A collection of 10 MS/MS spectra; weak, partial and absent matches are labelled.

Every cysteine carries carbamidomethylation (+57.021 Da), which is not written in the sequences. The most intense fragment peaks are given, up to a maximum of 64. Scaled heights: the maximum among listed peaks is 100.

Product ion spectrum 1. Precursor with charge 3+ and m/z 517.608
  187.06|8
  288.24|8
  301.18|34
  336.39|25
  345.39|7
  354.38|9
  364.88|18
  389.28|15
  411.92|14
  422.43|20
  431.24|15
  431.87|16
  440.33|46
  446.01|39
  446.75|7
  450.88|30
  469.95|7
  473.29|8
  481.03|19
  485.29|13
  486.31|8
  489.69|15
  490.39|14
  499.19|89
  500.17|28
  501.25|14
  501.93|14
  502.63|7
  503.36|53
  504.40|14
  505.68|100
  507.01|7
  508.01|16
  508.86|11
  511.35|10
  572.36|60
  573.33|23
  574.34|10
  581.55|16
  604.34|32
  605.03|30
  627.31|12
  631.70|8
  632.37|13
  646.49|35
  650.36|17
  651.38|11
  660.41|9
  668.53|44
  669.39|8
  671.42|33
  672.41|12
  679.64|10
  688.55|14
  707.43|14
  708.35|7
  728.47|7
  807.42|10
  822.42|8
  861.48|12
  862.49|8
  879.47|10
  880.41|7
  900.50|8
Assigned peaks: {"b5": 572.36, "y4": 503.36, "y8(2+)": 440.33, "b6": 671.42, "b9(2+)": 450.88, "b6(2+)": 336.39, "b5+i": 573.33, "b8(2+)": 422.43, "b7(2+)": 364.88, "y5": 650.36, "b11(2+)": 581.55, "y3": 389.28, "y9(2+)": 489.69, "b13(2+)": 688.55, "y4+i": 504.40, "y6": 707.43, "y7(2+)": 411.92, "y4-H2O": 485.29, "y8-H2O": 861.48, "b6+i": 672.41, "y8": 879.47, "precursor-H2O(3+)": 511.35, "y6(2+)": 354.38, "b4": 473.29, "y2": 288.24, "b9": 900.50, "y7": 822.42, "y8-H2O+i": 862.49, "b7": 728.47, "y8+i": 880.41, "y6+i": 708.35}
Candidate: KCLAVVGDGFNTIR selected as M+1
How sure: 0.99
Calculated mass: 1548.8082 Da; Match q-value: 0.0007; Taxon: Chlamydomonas reinhardtii; Order not fixed by the main ion series: K1-A4

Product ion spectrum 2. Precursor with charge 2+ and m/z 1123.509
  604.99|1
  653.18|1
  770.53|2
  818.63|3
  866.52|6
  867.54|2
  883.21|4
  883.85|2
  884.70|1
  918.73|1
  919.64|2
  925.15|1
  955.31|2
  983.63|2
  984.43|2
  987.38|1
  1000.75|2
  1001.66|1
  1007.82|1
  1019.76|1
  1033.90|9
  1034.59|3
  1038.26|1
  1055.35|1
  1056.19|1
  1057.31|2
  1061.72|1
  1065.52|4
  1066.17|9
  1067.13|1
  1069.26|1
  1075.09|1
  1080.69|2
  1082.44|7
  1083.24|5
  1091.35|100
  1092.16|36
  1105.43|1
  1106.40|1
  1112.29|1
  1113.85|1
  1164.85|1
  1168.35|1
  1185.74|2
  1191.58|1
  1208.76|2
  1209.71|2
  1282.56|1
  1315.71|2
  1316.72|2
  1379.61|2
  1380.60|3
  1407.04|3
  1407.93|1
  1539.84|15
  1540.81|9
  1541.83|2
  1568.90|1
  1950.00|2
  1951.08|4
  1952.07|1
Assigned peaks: {"y8": 866.52, "y20(2+)": 1065.52, "y17(2+)": 883.21, "y16(2+)": 818.63, "y10-H2O": 1034.59, "y8+i": 867.54, "y11": 1208.76, "b13": 1379.61, "y11+i": 1209.71}
Candidate: DM(ox)FAEVGGVDRADVVTGYDGR selected as M+1
How sure: 0.85
Alternatives: something else - 0.15
Calculated mass: 2244.0117 Da; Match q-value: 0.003; Taxon: Chlamydomonas reinhardtii; Order not fixed by the main ion series: M2-A4, V6-D10, R11-D13, V14-R21

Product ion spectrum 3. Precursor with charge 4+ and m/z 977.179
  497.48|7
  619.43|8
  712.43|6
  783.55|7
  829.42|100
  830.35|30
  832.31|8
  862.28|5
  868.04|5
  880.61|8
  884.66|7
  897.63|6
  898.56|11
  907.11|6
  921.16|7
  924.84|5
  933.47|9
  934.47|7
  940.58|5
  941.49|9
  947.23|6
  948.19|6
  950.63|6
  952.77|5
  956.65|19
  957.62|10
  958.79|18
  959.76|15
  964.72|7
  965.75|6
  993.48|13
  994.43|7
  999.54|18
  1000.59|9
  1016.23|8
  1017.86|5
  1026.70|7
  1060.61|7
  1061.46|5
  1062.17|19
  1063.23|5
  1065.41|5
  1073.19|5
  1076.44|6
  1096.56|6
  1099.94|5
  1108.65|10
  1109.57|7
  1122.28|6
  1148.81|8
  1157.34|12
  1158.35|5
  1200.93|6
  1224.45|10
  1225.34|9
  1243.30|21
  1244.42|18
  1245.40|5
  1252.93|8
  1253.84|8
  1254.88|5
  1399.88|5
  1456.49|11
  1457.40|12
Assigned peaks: {"b22-H2O(3+)": 829.42, "y8": 993.48, "y12": 1457.40, "y20(2+)": 1157.34, "b25(2+)": 1456.49, "b21(2+)": 1224.45, "y9": 1108.65, "b22(2+)": 1252.93, "y9+i": 1109.57, "y8+i": 994.43}
Candidate: RGEYIPPSYNLDWAANLAHM(ox)MGYEDPGCLEMMR selected as M+2
How sure: 0.25
Alternatives: RGEYIPPSYNLDWAANLAHMM(ox)GYEDPGCLEMMR selected as M+2 - 0.15; something else - 0.60

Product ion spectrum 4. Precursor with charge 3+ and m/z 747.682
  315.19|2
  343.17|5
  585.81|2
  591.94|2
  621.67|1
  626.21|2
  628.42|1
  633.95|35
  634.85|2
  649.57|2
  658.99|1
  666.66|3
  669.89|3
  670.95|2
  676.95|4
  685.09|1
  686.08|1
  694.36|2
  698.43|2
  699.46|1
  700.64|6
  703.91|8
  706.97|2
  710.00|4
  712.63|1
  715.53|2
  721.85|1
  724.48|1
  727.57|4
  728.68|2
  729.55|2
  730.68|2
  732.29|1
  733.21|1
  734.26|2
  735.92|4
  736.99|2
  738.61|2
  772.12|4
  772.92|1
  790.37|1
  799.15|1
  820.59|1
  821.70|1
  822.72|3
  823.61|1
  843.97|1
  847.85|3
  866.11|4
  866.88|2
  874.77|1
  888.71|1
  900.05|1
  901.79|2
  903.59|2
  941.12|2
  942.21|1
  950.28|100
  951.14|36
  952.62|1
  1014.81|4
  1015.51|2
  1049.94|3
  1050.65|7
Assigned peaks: {"y21(2+)": 950.28, "y21(3+)": 633.95, "b4": 343.17, "y22(2+)": 1014.81, "y19(2+)": 866.11, "y23(2+)": 1049.94, "y18(2+)": 822.72, "y14(2+)": 649.57, "y13(2+)": 591.94}
Candidate: AAAEPASTSSAN(deam)GSGPGGAAAERPR
How sure: 0.90
Calculated mass: 2240.0418 Da; Taxon: Chlamydomonas reinhardtii; Order not fixed by the main ion series: P5-A6, T8-A11, G13-R25

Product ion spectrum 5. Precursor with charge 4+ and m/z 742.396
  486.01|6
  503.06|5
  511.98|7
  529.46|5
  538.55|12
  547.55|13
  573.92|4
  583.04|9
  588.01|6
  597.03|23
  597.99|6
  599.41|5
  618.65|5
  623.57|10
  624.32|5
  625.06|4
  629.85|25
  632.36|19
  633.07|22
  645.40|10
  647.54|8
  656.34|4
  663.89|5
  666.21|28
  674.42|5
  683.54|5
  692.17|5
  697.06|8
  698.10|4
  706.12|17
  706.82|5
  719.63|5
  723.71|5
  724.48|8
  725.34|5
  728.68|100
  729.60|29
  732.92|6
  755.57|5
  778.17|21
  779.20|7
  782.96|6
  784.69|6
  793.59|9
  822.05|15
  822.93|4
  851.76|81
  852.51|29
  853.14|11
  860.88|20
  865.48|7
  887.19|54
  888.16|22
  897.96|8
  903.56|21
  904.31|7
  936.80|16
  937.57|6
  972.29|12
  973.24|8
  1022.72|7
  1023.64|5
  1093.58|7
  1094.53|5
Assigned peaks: {"y14(2+)": 728.68, "y16(2+)": 851.76, "y17(2+)": 887.19, "b12(2+)": 597.03, "b9-H2O or y26(3+)": 903.56, "y15(2+)": 778.17, "b13(2+)": 632.36, "b14(2+)": 706.12, "y18(2+)": 936.80, "b11(2+)": 547.55, "y19(2+)": 972.29, "b11": 1093.58, "b11+i": 1094.53}
Candidate: SGLQDLAHVTAVAFVPGQDDKQVLVGTAK selected as M+2
How sure: 0.85
Alternatives: something else - 0.15
Calculated mass: 2963.5716 Da; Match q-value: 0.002; Taxon: Chlamydomonas reinhardtii; Order not fixed by the main ion series: S1-T10, P16-K29

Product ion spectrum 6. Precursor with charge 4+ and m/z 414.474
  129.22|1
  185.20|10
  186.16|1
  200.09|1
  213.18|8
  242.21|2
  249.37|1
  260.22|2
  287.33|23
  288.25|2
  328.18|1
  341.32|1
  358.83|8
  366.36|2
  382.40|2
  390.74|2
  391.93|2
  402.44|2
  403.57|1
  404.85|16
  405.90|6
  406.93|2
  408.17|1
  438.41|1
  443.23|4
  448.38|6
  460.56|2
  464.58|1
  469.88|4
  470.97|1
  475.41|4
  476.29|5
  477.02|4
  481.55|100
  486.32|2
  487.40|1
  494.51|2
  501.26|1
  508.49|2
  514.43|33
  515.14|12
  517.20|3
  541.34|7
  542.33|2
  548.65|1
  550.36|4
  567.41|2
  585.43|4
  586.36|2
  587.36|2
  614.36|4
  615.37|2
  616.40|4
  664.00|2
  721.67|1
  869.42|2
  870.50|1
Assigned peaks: {"y13(3+)": 481.55, "y14(3+)": 514.43, "y5(2+)": 287.33, "y11(3+)": 404.85, "a2": 185.20, "b2": 213.18, "b10(2+)": 541.34, "b4": 443.23, "y9(2+)": 494.51, "y2": 260.22}
Candidate: IVDDSHISVDGKQIK selected as M+1
How sure: 0.99
Calculated mass: 1652.8733 Da; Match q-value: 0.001; Taxon: Chlamydomonas reinhardtii; Order not fixed by the main ion series: S5-H6, I7-D10, G11-Q13, I14-K15

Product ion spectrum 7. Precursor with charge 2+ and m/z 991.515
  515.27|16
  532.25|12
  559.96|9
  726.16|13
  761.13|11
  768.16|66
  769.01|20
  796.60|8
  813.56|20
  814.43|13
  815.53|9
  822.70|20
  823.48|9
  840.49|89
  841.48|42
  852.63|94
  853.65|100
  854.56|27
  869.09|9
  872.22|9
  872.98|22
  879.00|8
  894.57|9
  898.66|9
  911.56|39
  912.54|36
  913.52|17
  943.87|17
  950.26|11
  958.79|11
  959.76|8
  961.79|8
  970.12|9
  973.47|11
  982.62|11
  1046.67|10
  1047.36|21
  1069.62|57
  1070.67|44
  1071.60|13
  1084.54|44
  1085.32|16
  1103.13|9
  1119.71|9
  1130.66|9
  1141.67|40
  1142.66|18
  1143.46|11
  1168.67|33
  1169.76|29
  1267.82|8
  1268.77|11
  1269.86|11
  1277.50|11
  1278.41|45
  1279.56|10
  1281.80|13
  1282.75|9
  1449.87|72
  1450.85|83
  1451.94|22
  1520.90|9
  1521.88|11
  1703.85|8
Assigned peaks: {"y10": 840.49, "y17": 1449.87, "y13": 1069.62, "y10+i": 841.48, "b13": 1141.67, "y11": 911.56, "y14": 1168.67, "y14+i": 1169.76, "b9": 813.56, "b13+i": 1142.66, "b6-NH3": 515.27, "b9+i": 814.43, "y15": 1281.80, "b6": 532.25, "y18(2+)": 761.13, "y15+i": 1282.75, "y21(2+)": 898.66, "y18": 1520.90, "b10-H2O or y11-NH3": 894.57}
Candidate: GQFGAAPAIVSAAPAGAAGPSGR selected as M+1
How sure: 0.90
Calculated mass: 1980.0177 Da; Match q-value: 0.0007; Taxon: Chlamydomonas reinhardtii; Order not fixed by the main ion series: G1-Q2, F3-A5, P7-A8, S11-A12, P14-R23

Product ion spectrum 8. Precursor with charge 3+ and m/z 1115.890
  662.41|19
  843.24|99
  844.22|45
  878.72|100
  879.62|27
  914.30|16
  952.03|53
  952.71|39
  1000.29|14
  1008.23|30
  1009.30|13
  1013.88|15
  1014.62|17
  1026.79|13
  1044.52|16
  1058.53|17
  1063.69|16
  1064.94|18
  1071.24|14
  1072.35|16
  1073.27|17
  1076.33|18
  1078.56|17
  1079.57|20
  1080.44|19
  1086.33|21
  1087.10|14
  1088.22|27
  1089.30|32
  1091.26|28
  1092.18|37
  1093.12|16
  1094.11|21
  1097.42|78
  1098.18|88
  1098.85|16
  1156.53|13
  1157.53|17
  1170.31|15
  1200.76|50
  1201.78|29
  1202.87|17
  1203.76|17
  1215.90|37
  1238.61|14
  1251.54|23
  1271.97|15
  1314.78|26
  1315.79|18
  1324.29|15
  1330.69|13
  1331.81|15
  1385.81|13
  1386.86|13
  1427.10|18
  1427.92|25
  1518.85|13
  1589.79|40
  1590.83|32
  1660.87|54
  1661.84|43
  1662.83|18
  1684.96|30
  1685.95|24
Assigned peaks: {"y17(2+)": 878.72, "y16(2+)": 843.24, "b18": 1660.87, "y11": 1200.76, "b18+i": 1661.84, "b17": 1589.79, "b17+i": 1590.83, "y16": 1684.96, "y20(2+)": 1008.23, "y11+i": 1201.78, "y12": 1314.78, "y16+i": 1685.95, "y25(2+)": 1251.54, "y6": 662.41, "y12+i": 1315.79, "b23(2+)": 1073.27, "y18(2+)": 914.30, "y21(2+)": 1072.35, "b16": 1518.85, "b14": 1330.69, "y13": 1385.81, "y13+i": 1386.86}
Candidate: MGAEAASLISSALQGMAAPTTANPWAAISGVIMR selected as M+1
How sure: 0.65
Alternatives: MGAEAASLISSALQGMAAPTTAN(deam)PWAAISGVIMR - 0.15; something else - 0.20
Taxon: Chlamydomonas reinhardtii

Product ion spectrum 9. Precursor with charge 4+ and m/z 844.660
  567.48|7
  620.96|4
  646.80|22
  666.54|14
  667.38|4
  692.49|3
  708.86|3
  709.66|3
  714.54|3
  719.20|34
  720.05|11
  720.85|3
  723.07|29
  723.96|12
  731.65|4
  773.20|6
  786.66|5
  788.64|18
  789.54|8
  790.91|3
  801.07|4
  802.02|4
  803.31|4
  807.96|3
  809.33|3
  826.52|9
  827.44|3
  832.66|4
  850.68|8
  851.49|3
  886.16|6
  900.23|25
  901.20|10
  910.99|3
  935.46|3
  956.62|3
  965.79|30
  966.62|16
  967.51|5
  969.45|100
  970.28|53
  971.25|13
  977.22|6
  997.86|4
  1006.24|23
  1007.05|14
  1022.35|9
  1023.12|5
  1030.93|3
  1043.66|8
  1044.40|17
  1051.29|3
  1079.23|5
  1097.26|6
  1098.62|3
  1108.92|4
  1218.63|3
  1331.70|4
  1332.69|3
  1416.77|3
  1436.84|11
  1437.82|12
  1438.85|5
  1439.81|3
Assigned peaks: {"y18(2+)": 965.79, "b14(2+)": 723.07, "y17(2+)": 900.23, "y29(3+)": 1006.24, "b15(2+)": 788.64, "b13(2+)": 666.54, "y19(2+)": 1022.35, "b9-H2O": 826.52, "y13": 1416.77, "y10": 1098.62, "b12": 1218.63}
Candidate: NMISGAAQADVCLLMVPADGNFTTAIQKGDHK selected as M+2
How sure: 0.90
Calculated mass: 3372.6265 Da; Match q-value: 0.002; Order not fixed by the main ion series: N1-I3, S4-C12, V16-D19, G20-F22, T23-K32

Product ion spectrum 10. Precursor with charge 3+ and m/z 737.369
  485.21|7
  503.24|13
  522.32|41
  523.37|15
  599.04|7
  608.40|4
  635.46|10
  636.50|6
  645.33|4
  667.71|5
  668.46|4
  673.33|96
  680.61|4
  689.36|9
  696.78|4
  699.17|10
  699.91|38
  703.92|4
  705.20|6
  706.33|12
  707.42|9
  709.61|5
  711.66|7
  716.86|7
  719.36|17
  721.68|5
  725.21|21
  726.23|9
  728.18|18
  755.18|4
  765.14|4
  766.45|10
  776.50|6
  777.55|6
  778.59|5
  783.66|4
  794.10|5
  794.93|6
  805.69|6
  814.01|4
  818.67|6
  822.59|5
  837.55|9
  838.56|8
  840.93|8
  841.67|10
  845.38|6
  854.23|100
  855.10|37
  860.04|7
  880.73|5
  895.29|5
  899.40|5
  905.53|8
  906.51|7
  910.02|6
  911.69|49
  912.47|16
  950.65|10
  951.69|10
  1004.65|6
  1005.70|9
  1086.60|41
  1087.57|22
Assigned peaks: {"y17(2+) or b17(2+)": 854.23, "y18(2+)": 911.69, "y5 or b5": 503.24, "y20(3+)": 689.36, "y19(2+)": 1004.65, "y7": 645.33}
Candidate: GSGWDPTSSPHLQTLAAAVASR selected as M+1
How sure: 0.80
Alternatives: something else - 0.20

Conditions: This sample is of Chlamydomonas reinhardtii origin. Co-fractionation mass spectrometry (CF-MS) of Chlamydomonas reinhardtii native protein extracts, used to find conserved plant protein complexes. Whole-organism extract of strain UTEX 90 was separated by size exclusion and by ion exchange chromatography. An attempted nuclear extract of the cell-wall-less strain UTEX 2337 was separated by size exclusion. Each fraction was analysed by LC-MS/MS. Experimental condition: run type: fraction series; strain: UTEX 2337 (cell wall-less); material: whole cells; extract: nuclear extract (CelLytic PN kit); method: size exclusion fractionation (BioSep-SEC-s4000), Orbitrap Fusion; fraction: 34. The proteins underwent trypsin digestion. Fragments were measured at unit resolution, so match them within 0.5 m/z.